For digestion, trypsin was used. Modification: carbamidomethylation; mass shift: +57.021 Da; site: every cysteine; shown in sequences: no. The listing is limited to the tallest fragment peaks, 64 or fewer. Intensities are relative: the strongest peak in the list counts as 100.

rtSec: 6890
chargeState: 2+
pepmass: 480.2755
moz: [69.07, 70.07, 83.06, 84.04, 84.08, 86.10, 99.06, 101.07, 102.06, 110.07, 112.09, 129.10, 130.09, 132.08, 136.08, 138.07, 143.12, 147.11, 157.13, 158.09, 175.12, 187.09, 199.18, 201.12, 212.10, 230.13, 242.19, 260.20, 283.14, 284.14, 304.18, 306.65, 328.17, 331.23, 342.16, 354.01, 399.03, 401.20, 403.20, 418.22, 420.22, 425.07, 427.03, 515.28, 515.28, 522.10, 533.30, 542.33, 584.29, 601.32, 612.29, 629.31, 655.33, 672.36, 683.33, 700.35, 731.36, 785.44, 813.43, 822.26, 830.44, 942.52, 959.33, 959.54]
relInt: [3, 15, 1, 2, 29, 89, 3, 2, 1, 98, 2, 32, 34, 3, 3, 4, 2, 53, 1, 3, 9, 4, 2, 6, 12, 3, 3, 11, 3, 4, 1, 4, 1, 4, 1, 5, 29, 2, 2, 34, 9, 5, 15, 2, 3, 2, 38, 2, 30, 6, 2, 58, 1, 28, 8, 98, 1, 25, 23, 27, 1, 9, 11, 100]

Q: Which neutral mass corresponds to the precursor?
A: 958.536 Da, which is the difference m/z − 1.00728 multiplied by 2.

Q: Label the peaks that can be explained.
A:
y1	147.11
y2	260.20
y3	331.23
y5	542.33
b2	304.18
b3	418.22
b4	515.28
b5	629.31
b6	700.35
b7	813.43
y1-H2O	129.10
y1-NH3	130.09
y2-H2O	242.19
b3-NH3	401.20
b5-NH3	612.29
b5-NH3^2	306.65
b6-NH3	683.33
b6-NH3^2	342.16
a5	601.32
a6	672.36
a7	785.44
precursor	959.54
int. NP	212.10
int. PNA	283.14
imm(P)	70.07
imm(K-NH3)	84.08
imm(L/I)	86.10
imm(R-NH3)	112.09

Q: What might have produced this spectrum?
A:
* RFNPNAIK, probability 0.99

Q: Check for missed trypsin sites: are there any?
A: The peptide has 1, after R1.

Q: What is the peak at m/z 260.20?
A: At m/z 260.20 the ion is y2, which denotes the last 2 residues (IK), charge 1+.

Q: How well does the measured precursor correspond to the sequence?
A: Compared with the calculated m/z (480.2747), the error amounts to +1.7 ppm.

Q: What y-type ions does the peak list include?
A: y1, y2, y3 and y5.